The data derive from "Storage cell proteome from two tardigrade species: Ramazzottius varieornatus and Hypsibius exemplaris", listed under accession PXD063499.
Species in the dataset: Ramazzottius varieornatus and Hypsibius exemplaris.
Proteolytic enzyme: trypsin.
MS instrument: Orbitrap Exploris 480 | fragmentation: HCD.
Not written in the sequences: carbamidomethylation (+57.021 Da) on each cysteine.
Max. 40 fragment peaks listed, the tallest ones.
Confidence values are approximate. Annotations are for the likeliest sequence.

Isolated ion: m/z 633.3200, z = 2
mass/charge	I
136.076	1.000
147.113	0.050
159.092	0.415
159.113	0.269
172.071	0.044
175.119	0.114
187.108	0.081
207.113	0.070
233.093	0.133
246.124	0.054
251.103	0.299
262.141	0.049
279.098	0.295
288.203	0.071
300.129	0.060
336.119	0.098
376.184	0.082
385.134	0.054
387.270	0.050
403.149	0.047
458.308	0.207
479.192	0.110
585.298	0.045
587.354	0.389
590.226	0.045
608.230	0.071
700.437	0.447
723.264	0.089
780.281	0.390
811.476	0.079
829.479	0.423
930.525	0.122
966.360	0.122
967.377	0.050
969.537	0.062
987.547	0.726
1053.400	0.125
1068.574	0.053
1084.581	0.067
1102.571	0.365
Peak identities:
ion	m/z
y1	175.119
y2	288.203
y3	387.270
y4	458.308
y5	587.354
y6	700.437
y7	829.479
y8	930.525
y9	987.547
y10	1102.571
b2	279.098
b3	336.119
y9-H2O	969.537
a2	251.103
internal-DGTE	403.149
Imm-Y	136.076
Hits:
#1 YDGTEIEAVLR	99%
Mods: none; Calculated mass: 1264.6299 Da; Mass error: -3.5 ppm; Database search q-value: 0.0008; Protein: Nidogen-1 (RvY_07242-1, A0A1D1V1E2); Protein's organism: Ramazzottius varieornatus; Residues the ladder does not order: none